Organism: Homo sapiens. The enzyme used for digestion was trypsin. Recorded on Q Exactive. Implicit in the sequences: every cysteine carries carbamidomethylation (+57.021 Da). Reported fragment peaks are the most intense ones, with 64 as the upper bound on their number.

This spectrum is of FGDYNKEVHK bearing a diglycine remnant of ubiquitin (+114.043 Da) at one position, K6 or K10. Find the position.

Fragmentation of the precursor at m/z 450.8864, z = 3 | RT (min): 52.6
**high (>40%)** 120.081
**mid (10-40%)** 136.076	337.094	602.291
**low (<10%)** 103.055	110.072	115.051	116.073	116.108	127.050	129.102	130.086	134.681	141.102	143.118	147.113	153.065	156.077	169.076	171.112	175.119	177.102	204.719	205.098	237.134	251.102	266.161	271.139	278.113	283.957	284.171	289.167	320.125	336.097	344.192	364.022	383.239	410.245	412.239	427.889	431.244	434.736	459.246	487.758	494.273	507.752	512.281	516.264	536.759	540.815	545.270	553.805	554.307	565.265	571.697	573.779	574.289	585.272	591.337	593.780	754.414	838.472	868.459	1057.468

So it is K6: FGDYNK(gg)EVHK. When tested against y1 at 147.113, y2 at 284.171 and y4 at 512.281, the placement at K6 holds and the placement at K10 does not.

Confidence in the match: near certain
Ions assigned: imm. H 110.072; imm. F 120.081; y1-H2O 129.102; y1-NH3 130.086; imm. Y 136.076; y1 147.113; a2 177.102; b2 205.098; int. VH 237.134; y2-H2O 266.161; int. YN 278.113; y2 284.171; b3 320.125; y3 383.239; y6^2 434.736; y4-H2O 494.273; y7-NH3^2 507.752; y4 512.281; y7^2 516.264; y8-NH3^2 565.265; y8^2 573.779; y9-NH3^2 593.780; y9^2 602.291; y5 754.414; y6 868.459